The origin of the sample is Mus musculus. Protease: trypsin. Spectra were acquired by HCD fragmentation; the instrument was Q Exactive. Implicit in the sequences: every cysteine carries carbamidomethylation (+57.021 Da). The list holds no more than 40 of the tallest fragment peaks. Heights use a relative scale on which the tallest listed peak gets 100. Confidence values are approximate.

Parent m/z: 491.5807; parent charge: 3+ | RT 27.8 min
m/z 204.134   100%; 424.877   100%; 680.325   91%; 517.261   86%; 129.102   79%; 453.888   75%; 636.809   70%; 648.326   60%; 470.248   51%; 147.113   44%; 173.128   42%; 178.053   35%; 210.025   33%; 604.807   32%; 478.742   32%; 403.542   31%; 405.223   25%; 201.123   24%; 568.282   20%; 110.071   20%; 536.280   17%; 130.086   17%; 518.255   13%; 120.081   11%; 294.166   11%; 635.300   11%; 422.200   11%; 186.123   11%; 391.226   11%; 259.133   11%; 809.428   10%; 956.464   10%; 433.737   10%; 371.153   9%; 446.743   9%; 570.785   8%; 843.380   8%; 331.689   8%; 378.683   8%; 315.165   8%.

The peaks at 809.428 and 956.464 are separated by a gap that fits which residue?
The spacing comes out at 147.036. That corresponds to methionine (M) with oxidation, residue mass 147.035.

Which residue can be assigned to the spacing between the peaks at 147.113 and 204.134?
Measured gap 57.021 versus residue mass 57.021: a match to glycine (G).

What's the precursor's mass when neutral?
Multiplying (m/z − 1.00728) by 3 gives a neutral mass of 1471.720 Da.

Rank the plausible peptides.
#1 LSHRPAFM(+15.99)PSEGK [high]

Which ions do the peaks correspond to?
y1 (147.113); y2 (204.134); y5 (517.261); y5++ (259.133); y10++ (568.282); y11++ (636.809); y11+++ (424.877); y12++ (680.325); y12+++ (453.888); b2 (201.123); b6++ (331.689); b7 (809.428); b7++ (405.223); b8 (956.464); b8++ (478.742); b10++ (570.785); b11++ (635.300); y1-H2O (129.102); y1-NH3 (130.086); y2-H2O (186.123); y3-H2O (315.165); y10-CH4SO++ (536.280); y11-CH4SO++ (604.807); y12-CH4SO++ (648.326); b9-H2O++ (518.255); a2 (173.128); precursor-CH4SO+++ (470.248); internal-HR (294.166); internal-PSEG (371.153); immonium H (110.071); immonium F (120.081)